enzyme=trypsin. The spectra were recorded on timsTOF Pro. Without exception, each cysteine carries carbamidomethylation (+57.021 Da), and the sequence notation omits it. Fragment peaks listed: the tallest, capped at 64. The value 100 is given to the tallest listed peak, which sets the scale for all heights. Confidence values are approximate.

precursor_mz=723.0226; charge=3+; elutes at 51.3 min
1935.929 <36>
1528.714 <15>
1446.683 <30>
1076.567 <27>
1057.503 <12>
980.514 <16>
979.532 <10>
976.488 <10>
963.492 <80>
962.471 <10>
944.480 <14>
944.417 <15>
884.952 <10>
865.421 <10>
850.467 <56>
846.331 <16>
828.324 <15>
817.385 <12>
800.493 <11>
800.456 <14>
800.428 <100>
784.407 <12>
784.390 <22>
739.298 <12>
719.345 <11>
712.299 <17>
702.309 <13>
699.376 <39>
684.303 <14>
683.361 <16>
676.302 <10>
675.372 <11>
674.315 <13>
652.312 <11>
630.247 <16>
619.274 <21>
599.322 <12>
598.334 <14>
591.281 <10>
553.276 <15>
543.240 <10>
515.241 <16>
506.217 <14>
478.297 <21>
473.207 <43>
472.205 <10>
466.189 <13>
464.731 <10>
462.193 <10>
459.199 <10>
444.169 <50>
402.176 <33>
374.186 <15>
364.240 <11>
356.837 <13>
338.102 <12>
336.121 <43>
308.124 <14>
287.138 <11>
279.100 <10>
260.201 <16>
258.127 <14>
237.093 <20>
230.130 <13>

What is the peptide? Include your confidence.
#1 SGAWAENEVFIYTTSNHIK, probability 0.99

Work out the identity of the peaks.
800.428  y7
963.492  y8
473.207  b5
699.376  y6
402.176  b4
1076.567  y9
260.201  y2
374.186  a4
944.417  b9
828.324  b8-NH3
598.334  y5
472.205  int. ENEV
976.488  y16^2

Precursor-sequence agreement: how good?
Against the calculated m/z of 723.0200, the error is +3.6 ppm.